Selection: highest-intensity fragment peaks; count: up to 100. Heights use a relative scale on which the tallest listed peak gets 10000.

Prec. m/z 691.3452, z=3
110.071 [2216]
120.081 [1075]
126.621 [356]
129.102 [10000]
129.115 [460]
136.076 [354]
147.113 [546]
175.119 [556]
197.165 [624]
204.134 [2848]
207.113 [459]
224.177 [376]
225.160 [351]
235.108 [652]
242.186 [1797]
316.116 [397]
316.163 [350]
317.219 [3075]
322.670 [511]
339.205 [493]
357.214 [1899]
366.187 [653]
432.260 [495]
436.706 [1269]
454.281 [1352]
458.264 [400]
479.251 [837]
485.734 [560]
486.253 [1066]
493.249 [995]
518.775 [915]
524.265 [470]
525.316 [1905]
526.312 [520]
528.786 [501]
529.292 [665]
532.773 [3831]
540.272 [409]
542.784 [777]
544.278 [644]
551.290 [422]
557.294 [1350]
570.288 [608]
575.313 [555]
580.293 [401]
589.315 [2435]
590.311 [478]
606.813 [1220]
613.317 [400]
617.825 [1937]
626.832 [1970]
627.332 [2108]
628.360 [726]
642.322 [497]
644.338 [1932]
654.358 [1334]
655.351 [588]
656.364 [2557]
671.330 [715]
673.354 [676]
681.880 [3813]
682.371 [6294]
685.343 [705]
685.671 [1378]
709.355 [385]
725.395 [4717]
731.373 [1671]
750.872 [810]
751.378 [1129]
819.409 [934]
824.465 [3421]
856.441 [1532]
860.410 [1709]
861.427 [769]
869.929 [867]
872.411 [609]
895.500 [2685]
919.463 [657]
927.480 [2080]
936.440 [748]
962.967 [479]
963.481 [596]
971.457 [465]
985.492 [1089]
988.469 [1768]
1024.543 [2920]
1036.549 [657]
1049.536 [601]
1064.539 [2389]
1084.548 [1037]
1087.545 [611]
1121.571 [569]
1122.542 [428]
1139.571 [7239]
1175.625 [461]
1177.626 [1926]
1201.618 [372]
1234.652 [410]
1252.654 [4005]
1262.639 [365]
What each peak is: {"y1": 175.119, "y3": 432.260, "y5": 644.338, "y5(2+)": 322.670, "y6": 731.373, "y6(2+)": 366.187, "y7": 860.410, "y8": 988.469, "y9": 1087.545, "y9(2+)": 544.278, "y12(2+)": 750.872, "y13(2+)": 819.409, "y14(2+)": 869.929, "y15(2+)": 919.463, "y16(2+)": 962.967, "y16(3+)": 642.322, "b2": 235.108, "b7": 872.411, "b7(2+)": 436.706, "b8": 985.492, "b8(2+)": 493.249, "b9": 1084.548, "b9(2+)": 542.784, "b10(2+)": 606.813, "b11(2+)": 671.330, "y8-NH3": 971.457, "y8-H2O(2+)": 485.734, "y14-NH3(2+)": 861.427, "b3-H2O": 316.163, "a2": 207.113, "p-H2O(3+)": 685.343, "p-NH3(3+)": 685.671, "imm H": 110.071, "imm F": 120.081, "imm R": 129.115, "imm Y": 136.076, "y12(2+) isotope": 751.378}
Interpretation: FSVTHHYLVQESPDKER 99%
PTMs: none
Formula: C92H138N26O29
Precursor mass error: +0.7 ppm
Matched intensity: 24%
Backbone bonds with an ion: 13 of 16
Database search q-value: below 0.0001
Source protein: Rab3 GTPase-activating protein catalytic subunit (Rab3gap1, Q80UJ7)
Neutral mass: 2071.014 Da
Further peaks fit a co-eluting peptide: KLDEAVAEAHLGK [z=2] - y1 147.113, y2 204.134, b2 242.186, y3 317.219, b3 357.214, y4 454.281, b4 486.253, y5 525.316, b5 557.294, y6 654.358, b6 656.364, y7 725.395, y8 824.465, b8 856.441, y9 895.500, b9 927.480, y10 1024.543, b10 1064.539, y11 1139.571, b11 1177.626, y12 1252.654

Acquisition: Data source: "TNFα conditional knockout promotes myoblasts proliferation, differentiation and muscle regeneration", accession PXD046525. organism=Mus musculus. The sample: material: primary myoblasts; genotype: floxed control (Tnf flox); time: 2 days differentiation; extract: cytoplasmic protein fraction. Digestion was done with trypsin. The peptide ions were fragmented by HCD; the mass spectrometer was Orbitrap Exploris 480.